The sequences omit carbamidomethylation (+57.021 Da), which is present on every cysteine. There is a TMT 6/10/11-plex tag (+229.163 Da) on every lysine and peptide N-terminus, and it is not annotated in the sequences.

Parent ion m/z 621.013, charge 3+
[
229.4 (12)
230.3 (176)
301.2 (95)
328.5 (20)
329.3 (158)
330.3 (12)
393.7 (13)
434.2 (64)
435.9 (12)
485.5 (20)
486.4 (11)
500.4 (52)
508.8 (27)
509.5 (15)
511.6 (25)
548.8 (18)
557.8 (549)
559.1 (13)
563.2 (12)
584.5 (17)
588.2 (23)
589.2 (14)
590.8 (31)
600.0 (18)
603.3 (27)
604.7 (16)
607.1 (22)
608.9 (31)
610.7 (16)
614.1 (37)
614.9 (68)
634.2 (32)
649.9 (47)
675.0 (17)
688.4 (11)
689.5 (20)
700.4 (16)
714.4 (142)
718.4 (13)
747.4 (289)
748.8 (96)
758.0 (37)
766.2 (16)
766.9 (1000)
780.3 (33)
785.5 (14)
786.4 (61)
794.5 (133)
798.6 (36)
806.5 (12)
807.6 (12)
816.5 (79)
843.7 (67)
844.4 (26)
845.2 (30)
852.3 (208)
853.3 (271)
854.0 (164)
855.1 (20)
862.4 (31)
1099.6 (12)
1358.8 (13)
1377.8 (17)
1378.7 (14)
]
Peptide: VPSKEDIAECVR, probability 99%
Modifications: only the fixed ones; Theoretical neutral mass: 1860.0181 Da; Explained intensity: 58%; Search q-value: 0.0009; Precursor neutral mass: 1860.017 Da; Stretches of unproven order: P2-E5, V11-R12
Fragment matches:
| m/z | ion |
|---|---|
| 301.2 | a1 |
| 329.3 | b1 |
| 434.2 | y3 |
| 485.5 | a3 |
| 500.4 | b5^2 |
| 511.6 | y11^3 |
| 557.8 | b6^2 |
| 634.2 | y5 |
| 649.9 | b8^2 |
| 714.4 | b9^2 |
| 747.4 | y6 |
| 758.0 | y11-H2O^2 |
| 766.9 | y11^2 |
| 794.5 | b10^2 |
| 862.4 | y7 |

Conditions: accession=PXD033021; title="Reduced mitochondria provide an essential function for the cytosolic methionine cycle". The sample was obtained from Paratrimastix pyriformis. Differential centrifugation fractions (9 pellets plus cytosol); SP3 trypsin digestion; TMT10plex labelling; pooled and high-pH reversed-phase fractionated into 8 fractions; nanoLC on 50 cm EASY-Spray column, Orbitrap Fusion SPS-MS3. Recorded for this sample: material: cells; tmt channels: differential centrifugation subcellular fractions (LOPIT). Digest: trypsin. Acquired on Orbitrap Fusion with CID. MS2 resolution: low (0.5 m/z tolerance).